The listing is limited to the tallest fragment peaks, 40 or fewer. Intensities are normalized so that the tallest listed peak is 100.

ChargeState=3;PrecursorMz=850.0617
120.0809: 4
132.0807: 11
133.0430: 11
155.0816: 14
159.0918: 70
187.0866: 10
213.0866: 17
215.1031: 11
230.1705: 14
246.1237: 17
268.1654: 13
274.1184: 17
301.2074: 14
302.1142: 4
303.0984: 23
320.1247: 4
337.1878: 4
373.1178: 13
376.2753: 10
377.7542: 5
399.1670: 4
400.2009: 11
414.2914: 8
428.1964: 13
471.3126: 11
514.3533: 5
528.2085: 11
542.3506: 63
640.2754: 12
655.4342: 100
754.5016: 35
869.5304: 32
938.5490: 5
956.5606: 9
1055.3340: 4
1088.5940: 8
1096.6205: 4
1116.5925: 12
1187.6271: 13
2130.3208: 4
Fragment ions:
y2 +WD: 320.1247
b1 +(tmt)-A: 301.2074
b2 +L: 414.2914
b3 +G: 471.3126
b4 +A: 542.3506
b5 +L: 655.4342
b6 +V: 754.5016
b7 +D: 869.5304
b8 +S: 956.5606
b9 +C(cam): 1116.5925
b10 +A: 1187.6271
y2-H2O: 302.1142
b8-H2O: 938.5490
a4: 514.3533
a9: 1088.5940
int. PG: 155.0816
int. PD: 213.0866
int. VD: 215.1031
int. SW-CO: 246.1237
int. PGL: 268.1654
int. SW: 274.1184
int. C(cam)PD: 373.1178
int. PDW: 399.1670
int. PGLC(cam): 428.1964
int. PDWE: 528.2085
int. PGLC(cam)PD: 640.2754
imm. C(cam): 133.0430
imm. W: 159.0918
cleaved tag: 230.1705
Candidate: (tmt)-ALGALVDSC(cam)APGLC(cam)PDWESWD
Confidence in the match: 0.99
Could also be: none
PTMs: a TMT 6/10/11-plex tag on the N-terminus, carbamidomethylation on C9 and carbamidomethylation on C14; Precursor error: +0.8 ppm; Explained intensity: 86%; Cleavages seen: 11 of 20; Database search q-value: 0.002; Protein: Filamin-B (FLNB, O75369); Residues: 170-190; Termini: one end was not made by the enzyme; Residues the ladder does not order: P11-S19, W20-D21

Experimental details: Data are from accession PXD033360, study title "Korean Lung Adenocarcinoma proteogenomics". Sample organism: Homo sapiens. Sample conditions: material: lung tissue; clinical group: never-smoker lung adenocarcinoma without EGFR or ALK alteration; extract: tryptic peptides, high-pH reversed-phase fraction, global proteome; fraction: 13. Enzyme: trypsin. Tandem mass spectra were obtained on Q Exactive by means of HCD fragmentation.